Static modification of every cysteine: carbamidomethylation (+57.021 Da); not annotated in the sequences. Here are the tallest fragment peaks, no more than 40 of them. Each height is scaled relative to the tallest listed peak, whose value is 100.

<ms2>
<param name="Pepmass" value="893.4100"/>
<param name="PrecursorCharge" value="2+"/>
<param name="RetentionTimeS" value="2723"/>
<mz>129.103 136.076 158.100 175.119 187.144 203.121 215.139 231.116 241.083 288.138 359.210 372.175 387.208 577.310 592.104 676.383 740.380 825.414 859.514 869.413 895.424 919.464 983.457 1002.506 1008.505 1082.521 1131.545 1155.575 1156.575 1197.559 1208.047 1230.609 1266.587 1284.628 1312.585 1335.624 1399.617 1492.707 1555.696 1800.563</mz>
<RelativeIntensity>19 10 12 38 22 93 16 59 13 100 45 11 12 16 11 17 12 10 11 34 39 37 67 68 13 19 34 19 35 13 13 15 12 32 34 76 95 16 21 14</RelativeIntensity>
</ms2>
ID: MVGVSDDVNEYAM[Oxidation]ALR
Estimated probability: 99%
Chemical formula: C74H120N20O27S2 | Theoretical neutral mass: 1784.8073 Da | Backbone bonds with an ion: 11 of 15 | Organism: Homo sapiens | Neutral mass: 1784.805 Da | Residues whose order the peaks leave open: M1-V2, A12-L15
Annotation: {"136.076": "imm(Y)", "175.119": "y1", "203.121": "a2", "231.116": "b2", "288.138": "b3", "359.210": "a4", "387.208": "b4", "577.310": "y5", "676.383": "y6-CH4SO", "740.380": "y6", "869.413": "y7", "919.464": "y8-CH4SO", "983.457": "y8", "1082.521": "y9", "1197.559": "y10", "1312.585": "y11", "1335.624": "y12-CH4SO", "1399.617": "y12", "1555.696": "y14"}

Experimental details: Source species: Homo sapiens. Protease: trypsin. Fragmentation was done with HCD.